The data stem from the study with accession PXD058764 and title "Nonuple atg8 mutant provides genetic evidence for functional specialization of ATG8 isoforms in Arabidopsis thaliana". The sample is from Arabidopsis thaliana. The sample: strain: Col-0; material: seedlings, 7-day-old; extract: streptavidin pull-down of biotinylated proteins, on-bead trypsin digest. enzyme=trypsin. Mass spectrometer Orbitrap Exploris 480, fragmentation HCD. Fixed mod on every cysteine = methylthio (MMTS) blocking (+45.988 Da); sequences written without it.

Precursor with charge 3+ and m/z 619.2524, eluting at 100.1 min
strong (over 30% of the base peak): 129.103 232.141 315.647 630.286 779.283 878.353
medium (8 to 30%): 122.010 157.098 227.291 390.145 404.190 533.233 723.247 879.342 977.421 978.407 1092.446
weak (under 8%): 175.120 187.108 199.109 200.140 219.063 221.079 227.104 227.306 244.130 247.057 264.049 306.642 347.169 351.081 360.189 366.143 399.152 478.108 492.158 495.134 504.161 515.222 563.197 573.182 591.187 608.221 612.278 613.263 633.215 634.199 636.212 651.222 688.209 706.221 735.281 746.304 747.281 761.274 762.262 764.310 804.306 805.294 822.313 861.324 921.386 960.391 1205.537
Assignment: GVSGSCNIDVVCPEGDGR
Conf.: almost certain, 99%
Molecular formula: C71H118N22O28S4
Calculated mass: 1854.7369 Da
Share of listed intensity explained: 85%
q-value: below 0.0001
Observed mass: 1854.735 Da
Assigned peaks: {"129.103": "a2+", "157.098": "b2+", "175.120": "y1+", "187.108": "internal VS", "199.109": "internal PE-CO", "219.063": "internal CP-CO", "227.104": "internal PE", "232.141": "y2+", "244.130": "b3+", "247.057": "internal CP", "264.049": "internal CN", "306.642": "y6-H2O++", "315.647": "y6++", "347.169": "y3+", "351.081": "internal SCN", "390.145": "y7++", "399.152": "internal PEGD", "404.190": "y4+", "492.158": "internal CNID", "515.222": "y5-H2O+", "533.233": "y5+", "612.278": "y6-H2O+", "613.263": "y6-NH3+", "630.286": "y6+", "633.215": "b7-H2O+", "634.199": "b7-NH3+", "651.222": "b7+", "746.304": "b8-H2O+", "747.281": "b8-NH3+", "761.274": "y7-H2O+", "762.262": "y7-NH3+", "764.310": "b8+", "779.283": "y7+", "861.324": "b9-H2O+", "878.353": "y8+", "879.342": "b9+", "960.391": "b10-H2O+", "977.421": "y9+", "978.407": "b10+", "1092.446": "y10+", "1205.537": "y11+"}